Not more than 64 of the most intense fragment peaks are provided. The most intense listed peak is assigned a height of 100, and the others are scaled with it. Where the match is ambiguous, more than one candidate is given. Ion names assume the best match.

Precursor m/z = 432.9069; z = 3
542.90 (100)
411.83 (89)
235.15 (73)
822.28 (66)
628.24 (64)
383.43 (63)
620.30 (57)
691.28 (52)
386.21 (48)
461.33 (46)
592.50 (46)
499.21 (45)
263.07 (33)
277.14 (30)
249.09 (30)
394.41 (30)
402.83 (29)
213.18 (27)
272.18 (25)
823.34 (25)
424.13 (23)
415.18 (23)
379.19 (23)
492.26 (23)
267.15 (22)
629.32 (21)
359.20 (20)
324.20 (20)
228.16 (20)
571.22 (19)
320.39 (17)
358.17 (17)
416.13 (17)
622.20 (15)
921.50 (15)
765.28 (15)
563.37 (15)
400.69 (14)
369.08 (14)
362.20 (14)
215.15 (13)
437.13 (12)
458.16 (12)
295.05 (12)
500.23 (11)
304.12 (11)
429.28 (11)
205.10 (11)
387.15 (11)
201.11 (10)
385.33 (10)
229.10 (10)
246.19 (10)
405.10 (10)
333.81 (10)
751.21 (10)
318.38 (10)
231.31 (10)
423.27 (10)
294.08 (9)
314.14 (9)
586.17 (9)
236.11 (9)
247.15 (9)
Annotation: 386.21 -> y3 +PNR | 499.21 -> y4 +L | 628.24 -> y5 +E | 765.28 -> y6 +H | 383.43 -> y6(2+) | 822.28 -> y7 +G | 411.83 -> y7(2+) | 921.50 -> y8 +V | 461.33 -> y8(2+) | 542.90 -> y9(2+) +Y | 592.50 -> y10(2+) +V | 213.18 -> b2 +IV | 369.08 -> y3-NH3 | 358.17 -> b3-H2O | 387.15 -> y3 iso1 | 500.23 -> y4 iso1 | 629.32 -> y5 iso1 | 823.34 -> y7 iso1
Assignment: IVYVGHELPNR
Certainty: 99%
Modified residues: none
Molecular formula: C59H93N17O16
Error: +0.2 ppm
Share of listed intensity explained: 45%
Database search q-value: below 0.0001
Protein's organism: Bacillus subtilis
Stretches of unproven order: P9-R11

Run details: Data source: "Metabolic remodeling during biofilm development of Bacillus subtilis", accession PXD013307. Taxonomy: Bacillus subtilis subsp. subtilis NCIB 3610 = ATCC 6051 = DSM 10. The sample: strain: NCIB 3610; material: pellicle biofilm cells; time: 32 h. Proteins were proteolysed with trypsin. Ion dissociation was performed by HCD. Fragment tolerance: 0.5 m/z.